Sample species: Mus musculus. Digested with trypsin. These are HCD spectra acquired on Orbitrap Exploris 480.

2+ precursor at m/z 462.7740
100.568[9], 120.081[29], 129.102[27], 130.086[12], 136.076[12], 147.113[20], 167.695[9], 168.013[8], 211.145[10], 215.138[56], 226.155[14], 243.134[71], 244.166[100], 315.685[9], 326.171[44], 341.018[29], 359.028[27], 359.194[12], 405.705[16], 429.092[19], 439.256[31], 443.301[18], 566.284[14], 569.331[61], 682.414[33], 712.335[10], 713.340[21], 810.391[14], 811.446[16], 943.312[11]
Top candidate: IELPIDPK, probability 99%
Calculated monoisotopic mass: 923.5328 Da; Precursor error: +0.7 ppm; Explained intensity: 67%; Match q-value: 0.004; Protein match: Heterogeneous nuclear ribonucleoprotein A/B (Hnrnpab, Q99020); Protein positions: 188-195
Labelled peaks:
147.113: y1
244.166: y2
359.194: y3
569.331: y5
682.414: y6
811.446: y7
243.134: b2
129.102: y1-H2O
130.086: y1-NH3
226.155: y2-H2O
215.138: a2
211.145: int. LP
326.171: int. PID
439.256: int. LPID